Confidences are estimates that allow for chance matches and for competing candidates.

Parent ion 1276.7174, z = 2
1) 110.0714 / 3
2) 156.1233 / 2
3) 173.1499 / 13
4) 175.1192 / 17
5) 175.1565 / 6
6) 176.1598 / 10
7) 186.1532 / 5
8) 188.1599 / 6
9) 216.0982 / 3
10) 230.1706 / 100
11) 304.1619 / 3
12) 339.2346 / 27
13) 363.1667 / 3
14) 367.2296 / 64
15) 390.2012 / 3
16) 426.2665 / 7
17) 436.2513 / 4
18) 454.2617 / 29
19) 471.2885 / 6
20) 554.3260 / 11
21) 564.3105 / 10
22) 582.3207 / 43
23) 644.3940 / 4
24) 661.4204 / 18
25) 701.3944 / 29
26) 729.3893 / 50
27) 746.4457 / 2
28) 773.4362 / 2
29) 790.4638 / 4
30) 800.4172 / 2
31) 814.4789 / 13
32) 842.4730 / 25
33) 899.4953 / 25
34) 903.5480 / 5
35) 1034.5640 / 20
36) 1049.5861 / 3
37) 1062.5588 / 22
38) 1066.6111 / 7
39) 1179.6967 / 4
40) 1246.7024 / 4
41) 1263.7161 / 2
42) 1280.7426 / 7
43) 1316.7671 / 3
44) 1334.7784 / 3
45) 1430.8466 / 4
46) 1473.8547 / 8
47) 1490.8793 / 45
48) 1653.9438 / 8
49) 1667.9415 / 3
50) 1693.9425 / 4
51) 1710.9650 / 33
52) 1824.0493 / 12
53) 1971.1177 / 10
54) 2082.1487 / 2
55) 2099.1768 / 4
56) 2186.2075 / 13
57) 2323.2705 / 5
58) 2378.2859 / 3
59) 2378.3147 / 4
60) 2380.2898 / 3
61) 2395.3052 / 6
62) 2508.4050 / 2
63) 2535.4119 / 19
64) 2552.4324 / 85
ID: (+229.16)-HSQFIGYPITLYLEK(+229.16)ER
Match probability: 65%
Close rivals: (+229.16)-HSQFLGYPITLYLEK(+229.16)ER, probability 35%
Peak annotations under the best match: y1 = 175.1192 | y2 = 304.1619 | y3 = 661.4204 | y4 = 790.4638 | y5 = 903.5480 | y6 = 1066.6111 | y7 = 1179.6967 | y8 = 1280.7426 | y10 = 1490.8793 | y11 = 1653.9438 | y12 = 1710.9650 | y13 = 1824.0493 | y14 = 1971.1177 | y15 = 2099.1768 | y16 = 2186.2075 | b1 = 367.2296 | b2 = 454.2617 | b3 = 582.3207 | b4 = 729.3893 | b5 = 842.4730 | b6 = 899.4953 | b7 = 1062.5588 | b16 = 2378.3147 | y3-NH3 = 644.3940 | y4-NH3 = 773.4362 | y6-NH3 = 1049.5861 | y8-NH3 = 1263.7161 | y10-NH3 = 1473.8547 | y12-NH3 = 1693.9425 | y15-NH3 = 2082.1487 | b2-H2O = 436.2513 | b3-H2O = 564.3105 | a1 = 339.2346 | a2 = 426.2665 | a3 = 554.3260 | a4 = 701.3944 | a5 = 814.4789 | a7 = 1034.5640 | p = 2552.4324 | int. SQ = 216.0982 | int. SQF = 363.1667 | imm. H = 110.0714 | whole tag = 230.1706

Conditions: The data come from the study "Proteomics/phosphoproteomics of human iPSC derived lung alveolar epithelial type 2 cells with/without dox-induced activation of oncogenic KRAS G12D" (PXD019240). Sample source (organism): Homo sapiens. Experimental condition: strain: iPSC line with NKX2-1 GFP and SFTPC tdTomato reporters; material: iPSC-derived alveolar epithelial type 2 cells; genotype: doxycycline-inducible KRAS G12D in AAVS1; extract: whole proteome; tmt mix: doxycycline vs vehicle. The proteins had been digested by trypsin. The measurements were made on Q Exactive HF-X. Fragments with a clear isotope pattern were recalculated as singly charged ions.